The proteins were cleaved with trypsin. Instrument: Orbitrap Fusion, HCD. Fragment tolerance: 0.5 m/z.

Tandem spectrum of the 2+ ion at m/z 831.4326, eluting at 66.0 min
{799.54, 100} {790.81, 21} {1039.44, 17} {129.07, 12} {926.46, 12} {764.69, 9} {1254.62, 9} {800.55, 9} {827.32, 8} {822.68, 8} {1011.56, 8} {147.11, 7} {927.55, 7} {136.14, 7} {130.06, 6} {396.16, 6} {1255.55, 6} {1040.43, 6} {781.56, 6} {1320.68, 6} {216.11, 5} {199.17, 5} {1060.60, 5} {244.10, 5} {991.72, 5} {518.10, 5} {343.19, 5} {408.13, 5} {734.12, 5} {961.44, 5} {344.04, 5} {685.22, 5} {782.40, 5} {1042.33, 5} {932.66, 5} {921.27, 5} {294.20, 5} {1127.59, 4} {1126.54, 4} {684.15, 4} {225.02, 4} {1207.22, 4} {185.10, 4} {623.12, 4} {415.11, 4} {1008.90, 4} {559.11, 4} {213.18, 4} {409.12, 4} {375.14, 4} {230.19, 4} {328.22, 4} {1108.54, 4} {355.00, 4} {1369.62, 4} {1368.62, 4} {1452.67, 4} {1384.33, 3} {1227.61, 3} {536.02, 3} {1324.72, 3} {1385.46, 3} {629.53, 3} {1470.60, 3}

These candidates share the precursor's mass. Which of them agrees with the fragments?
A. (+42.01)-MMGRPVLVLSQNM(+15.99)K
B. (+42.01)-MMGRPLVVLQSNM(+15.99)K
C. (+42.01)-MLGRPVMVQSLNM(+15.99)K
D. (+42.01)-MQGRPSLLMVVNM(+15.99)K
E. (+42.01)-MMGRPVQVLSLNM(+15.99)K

Candidate A: (+42.01)-MMGRPVLVLSQNM(+15.99)K. Count of matched b and y ions: 13 for A, 11 for B, 9 for C, 6 for D and 7 for E.

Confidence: 99%
Assigned peaks:
1039.44: b9
129.07: y1-H2O
926.46: b8
1254.62: b11
827.32: b7
1011.56: a9
147.11: y1
927.55: b8 isotope
1255.55: b11 isotope
1040.43: b9 isotope
408.13: y3
294.20: y2
1127.59: y10-NH3
623.12: y5
1108.54: b10-H2O
1369.62: b12 isotope
1368.62: b12